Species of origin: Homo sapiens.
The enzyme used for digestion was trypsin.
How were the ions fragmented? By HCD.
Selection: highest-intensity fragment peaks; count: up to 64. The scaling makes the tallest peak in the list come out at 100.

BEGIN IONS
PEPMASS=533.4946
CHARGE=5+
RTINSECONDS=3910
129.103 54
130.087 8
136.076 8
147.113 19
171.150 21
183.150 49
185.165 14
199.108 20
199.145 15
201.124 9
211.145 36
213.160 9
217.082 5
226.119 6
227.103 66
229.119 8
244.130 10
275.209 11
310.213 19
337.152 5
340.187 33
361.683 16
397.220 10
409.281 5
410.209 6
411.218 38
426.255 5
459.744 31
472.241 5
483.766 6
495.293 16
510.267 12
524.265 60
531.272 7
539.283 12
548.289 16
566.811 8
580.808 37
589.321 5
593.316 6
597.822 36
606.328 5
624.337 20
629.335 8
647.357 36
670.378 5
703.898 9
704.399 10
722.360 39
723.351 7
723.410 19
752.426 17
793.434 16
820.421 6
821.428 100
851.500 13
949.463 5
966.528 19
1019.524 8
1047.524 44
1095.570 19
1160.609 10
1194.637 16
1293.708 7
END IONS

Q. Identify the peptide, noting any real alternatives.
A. GHRIEEVPELPLVVEDKVEGYKK 99%

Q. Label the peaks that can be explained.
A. 129.103 is y1-H2O+, 130.087 is y1-NH3+, 136.076 is imm Y, 147.113 is y1+, 171.150 is internal VV-CO, 183.150 is internal LP-CO, 185.165 is internal LV-CO, 199.108 is internal PE-CO, 199.145 is internal VV, 201.124 is internal EV-CO, 211.145 is internal LP, 213.160 is internal LV, 227.103 is internal PE, 229.119 is internal EV, 244.130 is internal DK, 275.209 is y2+, 310.213 is internal PLV, 340.187 is internal PEL, 361.683 is b6++, 409.281 is internal PLVV, 411.218 is b7++, 426.255 is y7++, 459.744 is b8++, 472.241 is internal VEDK, 483.766 is y8++, 495.293 is y4+, 524.265 is b9++, 539.283 is y9-H2O++, 548.289 is y9++, 580.808 is b10++, 593.316 is b5+, 597.822 is y10++, 606.328 is y5-H2O+, 624.337 is y5+, 629.335 is b11++, 647.357 is y11++, 703.898 is y12++, 704.399 is y12++ isotope, 722.360 is b6+, 723.410 is y6+, 752.426 is y13++, 793.434 is a7+, 821.428 is b7+, 851.500 is y7+, 966.528 is y8+, 1019.524 is a9+, 1047.524 is b9+, 1095.570 is y9+, 1160.609 is b10+, 1194.637 is y10+, 1293.708 is y11+

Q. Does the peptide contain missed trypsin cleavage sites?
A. No cut occurred after R3, K17 and K22, so the count is 3.